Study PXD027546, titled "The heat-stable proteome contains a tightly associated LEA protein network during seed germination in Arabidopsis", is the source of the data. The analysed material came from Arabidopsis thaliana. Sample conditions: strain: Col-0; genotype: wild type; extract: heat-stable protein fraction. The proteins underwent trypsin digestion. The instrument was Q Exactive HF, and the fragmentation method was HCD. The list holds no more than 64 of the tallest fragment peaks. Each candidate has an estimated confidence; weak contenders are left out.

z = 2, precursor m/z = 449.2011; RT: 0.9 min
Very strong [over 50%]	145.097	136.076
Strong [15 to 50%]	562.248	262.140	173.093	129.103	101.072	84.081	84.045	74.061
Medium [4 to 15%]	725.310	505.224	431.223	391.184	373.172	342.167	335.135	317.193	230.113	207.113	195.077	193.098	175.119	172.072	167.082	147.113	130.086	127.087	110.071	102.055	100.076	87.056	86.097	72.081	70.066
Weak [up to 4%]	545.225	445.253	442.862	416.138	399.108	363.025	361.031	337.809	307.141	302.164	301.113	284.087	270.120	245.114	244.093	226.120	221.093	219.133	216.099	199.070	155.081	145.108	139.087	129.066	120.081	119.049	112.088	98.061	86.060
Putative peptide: TAYGNEDK [99%]
Formula: C37H56N10O16
Monoisotopic mass: 896.3876 Da
Intensity explained: 74%
Bond coverage: 6 of 7
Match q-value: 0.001
Peak identities: a1 74.061 | Imm-E-H2O 84.045 | Imm-K-NH3 84.081 | Imm-N 87.056 | Imm-E 102.055 | y1-H2O 129.103 | y1-NH3 130.086 | Imm-Y 136.076 | a2 145.097 | y1 147.113 | b2-H2O 155.081 | GN internal 172.072 | b2 173.093 | YG-CO internal 193.098 | NE-CO internal 216.099 | YG internal 221.093 | NE internal 244.093 | y2-NH3 245.114 | y2 262.140 | GNE internal 301.113 | YGN internal 335.135 | y3-H2O 373.172 | y3 391.184 | y4 505.224 | y5-NH3 545.225 | y5 562.248 | y6 725.310